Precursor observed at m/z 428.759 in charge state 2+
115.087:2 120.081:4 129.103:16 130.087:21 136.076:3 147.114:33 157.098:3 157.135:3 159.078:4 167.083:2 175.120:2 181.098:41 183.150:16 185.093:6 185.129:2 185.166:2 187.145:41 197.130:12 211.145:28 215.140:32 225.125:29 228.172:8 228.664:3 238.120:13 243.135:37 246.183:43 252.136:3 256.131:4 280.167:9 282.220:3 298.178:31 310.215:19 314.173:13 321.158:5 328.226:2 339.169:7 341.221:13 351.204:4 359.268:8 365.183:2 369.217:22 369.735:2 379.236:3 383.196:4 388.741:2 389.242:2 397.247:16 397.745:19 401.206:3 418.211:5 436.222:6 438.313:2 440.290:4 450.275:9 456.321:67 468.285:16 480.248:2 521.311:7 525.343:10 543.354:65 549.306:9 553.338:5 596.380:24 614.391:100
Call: (+27.99)-TLASPLVK
Probability: 85%
Close rivals: none of these (15%)
Modified residues: formylation on the N-terminus
Calculated mass: 855.5066 Da
Matched intensity: 75%
Backbone bonds with an ion: 6 of 7
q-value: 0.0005
Neutral mass: 855.503 Da
Fragment ions: 129.103: y1-H2O, 130.087: y1-NH3, 147.114: y1, 157.098: internal-SP-CO, 157.135: internal-LA-CO, 159.078: internal-AS, 167.083: internal-SP-H2O, 183.150: internal-PL-CO, 185.093: internal-SP, 185.129: internal-LA, 211.145: internal-PL, 215.140: a2, 225.125: b2-H2O, 228.172: y2-H2O, 228.664: y4 2+, 238.120: internal-ASP-H2O, 243.135: b2, 246.183: y2, 256.131: internal-ASP, 280.167: internal-SPL-H2O, 298.178: internal-SPL, 310.215: internal-PLV, 314.173: b3, 359.268: y3, 369.217: internal-LASP, 383.196: b4-H2O, 397.247: internal-SPLV, 401.206: b4, 438.313: y4-H2O, 456.321: y4, 480.248: b5-H2O, 525.343: y5-H2O, 543.354: y5, 596.380: y6-H2O, 614.391: y6

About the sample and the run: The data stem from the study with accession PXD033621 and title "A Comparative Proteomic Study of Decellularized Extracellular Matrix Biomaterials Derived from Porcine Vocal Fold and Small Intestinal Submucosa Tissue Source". Sample organism: Sus scrofa. Conditions of this sample: material: vocal fold; treatment: decellularized. Digestion enzyme: trypsin. Instrument used: Orbitrap Fusion.